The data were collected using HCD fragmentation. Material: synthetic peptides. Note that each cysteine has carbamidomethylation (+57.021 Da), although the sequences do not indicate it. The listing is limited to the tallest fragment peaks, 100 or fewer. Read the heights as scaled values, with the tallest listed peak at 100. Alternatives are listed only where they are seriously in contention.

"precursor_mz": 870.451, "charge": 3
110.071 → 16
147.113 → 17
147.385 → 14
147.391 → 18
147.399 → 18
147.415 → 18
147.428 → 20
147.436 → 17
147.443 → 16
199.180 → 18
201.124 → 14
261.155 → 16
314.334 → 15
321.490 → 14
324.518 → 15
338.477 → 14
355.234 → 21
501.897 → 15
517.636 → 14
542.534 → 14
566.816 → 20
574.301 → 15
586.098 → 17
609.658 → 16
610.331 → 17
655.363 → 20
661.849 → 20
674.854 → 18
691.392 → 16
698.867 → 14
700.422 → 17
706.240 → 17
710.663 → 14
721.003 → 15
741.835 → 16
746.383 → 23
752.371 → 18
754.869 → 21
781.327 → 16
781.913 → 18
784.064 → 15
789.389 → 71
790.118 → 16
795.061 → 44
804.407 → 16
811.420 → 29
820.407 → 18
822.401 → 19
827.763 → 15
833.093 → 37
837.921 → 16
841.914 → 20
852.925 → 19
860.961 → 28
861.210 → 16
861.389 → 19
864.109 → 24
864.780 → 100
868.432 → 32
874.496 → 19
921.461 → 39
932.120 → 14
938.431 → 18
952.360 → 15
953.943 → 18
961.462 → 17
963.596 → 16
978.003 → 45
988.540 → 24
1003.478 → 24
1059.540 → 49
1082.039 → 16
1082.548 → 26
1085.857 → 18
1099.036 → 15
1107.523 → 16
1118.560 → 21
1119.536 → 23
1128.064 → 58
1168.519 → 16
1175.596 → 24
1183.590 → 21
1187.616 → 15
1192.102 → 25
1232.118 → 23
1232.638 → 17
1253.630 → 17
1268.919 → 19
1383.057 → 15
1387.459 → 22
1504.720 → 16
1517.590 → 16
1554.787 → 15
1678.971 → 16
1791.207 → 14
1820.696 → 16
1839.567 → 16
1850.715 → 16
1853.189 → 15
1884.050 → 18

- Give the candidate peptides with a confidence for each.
  1) LLQHYLHAGVSECLNWSRALNK - 99%

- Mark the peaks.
  prec-NH3(3+) = 864.78 | y19(2+) = 1128.06 | y18(2+) = 1059.54 | y17(2+) = 978.00 | y20(3+) = 795.06 | y16(2+) = 921.46 | b15(2+) = 868.43 | b14(2+) = 811.42 | y20(2+) = 1192.10 | y8 = 988.54 | y19-NH3(2+) = 1119.54 | b21(2+) = 1232.12 | y20-NH3(2+) = 1183.59 | b19(2+) = 1118.56 | b13(2+) = 754.87 | b3 = 355.23 | b5 = 655.36 | b10(2+) = 566.82 | y15(2+) = 852.93 | y7 = 874.50 | a2 = 199.18 | b12(2+) = 674.85 | y1 = 147.11 | b16(2+) = 961.46 | b11(2+) = 610.33 | y2 = 261.16 | imm H = 110.07